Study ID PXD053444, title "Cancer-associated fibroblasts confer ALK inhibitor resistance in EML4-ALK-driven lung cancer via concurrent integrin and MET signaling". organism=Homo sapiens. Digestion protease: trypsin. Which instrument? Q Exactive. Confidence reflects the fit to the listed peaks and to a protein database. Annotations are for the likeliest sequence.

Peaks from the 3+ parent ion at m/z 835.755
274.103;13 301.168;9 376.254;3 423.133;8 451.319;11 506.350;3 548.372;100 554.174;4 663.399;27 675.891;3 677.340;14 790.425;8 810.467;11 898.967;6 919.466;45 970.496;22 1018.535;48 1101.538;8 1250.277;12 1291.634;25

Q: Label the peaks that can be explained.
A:
451.319 y1+
548.372 y2+
663.399 y3+
810.467 y4+
970.496 y5+
1101.538 y6+
376.254 b1+
677.340 b4+
790.425 b5+
919.466 b6+
1018.535 b7+
1291.634 b10+
274.103 int. SEG
423.133 int. C[Carbamidomethyl]FD
554.174 int. MC[Carbamidomethyl]FD

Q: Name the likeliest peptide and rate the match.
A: [TMTpro]-AGEDLEVSEGLMC[Carbamidomethyl]FDPK[TMTpro] [very strong]

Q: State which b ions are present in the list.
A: b1, b4, b5, b6, b7 and b10.

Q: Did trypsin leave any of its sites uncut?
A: Zero missed sites.

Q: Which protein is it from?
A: Activating signal cointegrator 1 complex subunit 3 (ASCC3, Q8N3C0), residues 354 to 370.